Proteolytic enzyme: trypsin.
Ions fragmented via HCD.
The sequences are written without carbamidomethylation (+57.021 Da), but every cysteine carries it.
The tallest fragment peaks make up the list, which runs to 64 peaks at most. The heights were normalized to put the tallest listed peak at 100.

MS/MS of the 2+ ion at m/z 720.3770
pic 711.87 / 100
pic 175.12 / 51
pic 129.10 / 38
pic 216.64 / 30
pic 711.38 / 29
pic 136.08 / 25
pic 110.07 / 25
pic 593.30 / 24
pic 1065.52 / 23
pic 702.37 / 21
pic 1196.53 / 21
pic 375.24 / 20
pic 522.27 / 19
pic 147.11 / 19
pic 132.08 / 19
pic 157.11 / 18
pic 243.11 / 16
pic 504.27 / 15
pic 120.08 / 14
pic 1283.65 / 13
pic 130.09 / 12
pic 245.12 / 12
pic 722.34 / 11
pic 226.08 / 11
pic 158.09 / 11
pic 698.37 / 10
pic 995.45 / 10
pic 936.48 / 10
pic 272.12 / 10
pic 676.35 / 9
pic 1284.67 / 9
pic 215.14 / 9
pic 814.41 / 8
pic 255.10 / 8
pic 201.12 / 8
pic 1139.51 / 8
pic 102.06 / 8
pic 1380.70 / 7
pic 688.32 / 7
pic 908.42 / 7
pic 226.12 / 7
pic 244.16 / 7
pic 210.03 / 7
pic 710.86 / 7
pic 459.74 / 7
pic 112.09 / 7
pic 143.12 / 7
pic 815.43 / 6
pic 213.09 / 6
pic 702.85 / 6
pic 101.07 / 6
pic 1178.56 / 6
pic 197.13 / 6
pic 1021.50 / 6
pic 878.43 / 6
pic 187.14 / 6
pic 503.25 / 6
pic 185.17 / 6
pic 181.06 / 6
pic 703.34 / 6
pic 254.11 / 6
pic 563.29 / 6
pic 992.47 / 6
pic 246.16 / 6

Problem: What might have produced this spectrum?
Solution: RYVSSLTEEISR
Match probability: 0.99

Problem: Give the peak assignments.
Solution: 102.06 -> immonium E, 112.09 -> immonium R-NH3, 136.08 -> immonium Y, 157.11 -> y1-H2O, 158.09 -> y1-NH3, 175.12 -> y1, 245.12 -> y2-NH3, 375.24 -> y3, 459.74 -> b8-H2O(2+), 504.27 -> y4, 593.30 -> b5, 711.38 -> precursor-H2O(2+), 711.87 -> precursor-NH3(2+), 936.48 -> b8, 1021.50 -> y9, 1065.52 -> b9, 1283.65 -> y11